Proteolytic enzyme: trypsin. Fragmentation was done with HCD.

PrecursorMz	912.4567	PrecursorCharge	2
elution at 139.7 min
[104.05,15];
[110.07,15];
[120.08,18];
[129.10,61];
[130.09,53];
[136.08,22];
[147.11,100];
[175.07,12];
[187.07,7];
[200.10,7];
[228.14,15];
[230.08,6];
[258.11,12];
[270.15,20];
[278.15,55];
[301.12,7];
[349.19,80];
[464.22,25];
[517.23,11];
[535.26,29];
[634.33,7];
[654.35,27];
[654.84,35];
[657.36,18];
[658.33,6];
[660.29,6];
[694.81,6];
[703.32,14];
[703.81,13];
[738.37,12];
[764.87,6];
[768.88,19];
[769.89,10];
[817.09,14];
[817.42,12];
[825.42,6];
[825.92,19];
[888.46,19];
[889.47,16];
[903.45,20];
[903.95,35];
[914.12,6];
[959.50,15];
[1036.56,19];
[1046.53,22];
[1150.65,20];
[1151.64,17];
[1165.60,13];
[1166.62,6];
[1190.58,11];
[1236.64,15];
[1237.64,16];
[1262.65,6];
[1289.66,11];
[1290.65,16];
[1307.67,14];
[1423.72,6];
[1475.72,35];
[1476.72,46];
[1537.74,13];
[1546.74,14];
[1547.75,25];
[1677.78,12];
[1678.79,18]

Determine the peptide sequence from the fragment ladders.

The precursor at m/z 912.4567, charge 2+, has a neutral mass of 1822.899 Da.

With water plus a proton (19.018) as the starting point, the y ladder from the C-terminus reads:
y1 147.11: +128.09 = K
y2 278.15: +131.04 = M
y3 349.19: +71.04 = A
y4 464.22: +115.03 = D
y5 535.26: +71.04 = A
y6 634.33: +99.07 = V
y(n) 1036.56: +402.23 = residues not identified by this step
y(n) 1165.60: +129.04 = E
y(n) 1236.64: +71.04 = A
y(n) 1307.67: +71.03 = A
Step from the final y ion to the whole peptide (MH+): 516.24 = residues not identified by this step

Take a proton (1.007) as the start and read the b series from the N-terminus:
b2 175.07: +174.06 = maybe S + S
b(n) 517.23: +342.16 = residues not identified by this step
b(n) 1190.58: +673.35 = residues not identified by this step
b(n) 1289.66: +99.08 = V
b(n) 1475.72: +186.06 = perhaps W, or A + D, or E + G (order unknown)
b(n) 1546.74: +71.02 = A
b(n) 1677.78: +131.04 = M
Whole peptide (MH+, less water) minus the last b ion: 128.12 = K

The steps fix [174.06 Da][342.16 Da]AAE[402.23 Da]VADAMK, where a mass stands for residues that they leave open.

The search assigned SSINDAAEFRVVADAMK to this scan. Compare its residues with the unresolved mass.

SS accounts for the 174.06 gap (calc. 174.064).
IND accounts for the 342.16 gap (calc. 342.154).
FRV accounts for the 402.23 gap (calc. 402.238).
Its calculated mass is 1822.888 Da, and the precursor gives 1822.899.

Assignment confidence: very high
Fragment matches: 147.11 [y1], 278.15 [y2], 349.19 [y3], 464.22 [y4], 535.26 [y5], 634.33 [y6], 1036.56 [y9], 1165.60 [y10], 1236.64 [y11], 1307.67 [y12], 654.35 [y12^2], 768.88 [y14^2], 825.42 [y15^2], 175.07 [b2], 517.23 [b5], 1190.58 [b11], 1289.66 [b12], 1475.72 [b14], 738.37 [b14^2], 1546.74 [b15], 1677.78 [b16], 129.10 [y1-18], 130.09 [y1-17], 1290.65 [y12-17], 270.15 [b3-18], 764.87 [b15-18^2], 903.45 [prec-18^2], 903.95 [prec-17^2], 187.07 [internal DA], 228.14 [internal IN], 230.08 [internal ND], 258.11 [internal DAA], 301.12 [internal NDA], 104.05 [imm. M], 120.08 [imm. F], 654.84 [y12^2 M+1], 1237.64 [y11 M+1], 1476.72 [b14 M+1], 1547.75 [b15 M+1], 1678.79 [b16 M+1]